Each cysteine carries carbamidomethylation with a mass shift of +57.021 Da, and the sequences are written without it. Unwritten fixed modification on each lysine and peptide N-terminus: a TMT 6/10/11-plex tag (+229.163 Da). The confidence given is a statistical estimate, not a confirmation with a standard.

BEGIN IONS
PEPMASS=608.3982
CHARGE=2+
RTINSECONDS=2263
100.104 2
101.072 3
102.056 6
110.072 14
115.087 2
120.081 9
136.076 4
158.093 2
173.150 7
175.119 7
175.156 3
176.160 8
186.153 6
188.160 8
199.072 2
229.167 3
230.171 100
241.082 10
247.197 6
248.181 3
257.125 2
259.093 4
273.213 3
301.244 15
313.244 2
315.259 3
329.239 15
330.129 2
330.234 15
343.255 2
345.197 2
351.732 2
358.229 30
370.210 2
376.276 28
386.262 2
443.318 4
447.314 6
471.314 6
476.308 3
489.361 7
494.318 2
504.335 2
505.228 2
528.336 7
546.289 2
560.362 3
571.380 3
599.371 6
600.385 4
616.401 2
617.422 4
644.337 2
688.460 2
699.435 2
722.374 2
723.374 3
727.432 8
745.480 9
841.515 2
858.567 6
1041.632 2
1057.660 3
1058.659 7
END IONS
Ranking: {"QIGAQLK": "99%"}
Modified residues: only the fixed ones
Formula: C49[13C]8H100N12[15N]2O14
Monoisotopic mass: 1214.7753 Da
Backbone bonds with an ion: 6 of 6
Protein match: Uracil phosphoribosyltransferase homolog (Uprt, B1AVZ0)
Position in protein: 106-112
Taxon: Mus musculus
Precursor neutral mass: 1214.782 Da
Labelled peaks:
* 101.072 = immonium Q
* 230.171 = intact tag
* 257.125 = int. GAQ
* 330.234 = a1
* 358.229 = b1
* 370.210 = int. IGAQ
* 376.276 = y1
* 443.318 = a2
* 471.314 = b2
* 489.361 = y2
* 528.336 = b3
* 571.380 = a4
* 599.371 = b4
* 617.422 = y3
* 688.460 = y4
* 699.435 = a5
* 727.432 = b5
* 745.480 = y5
* 858.567 = y6

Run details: Species sampled: Mus musculus. Sample details: material: skeletal muscle. The proteins had been digested by trypsin. Instrument = Q Exactive HF.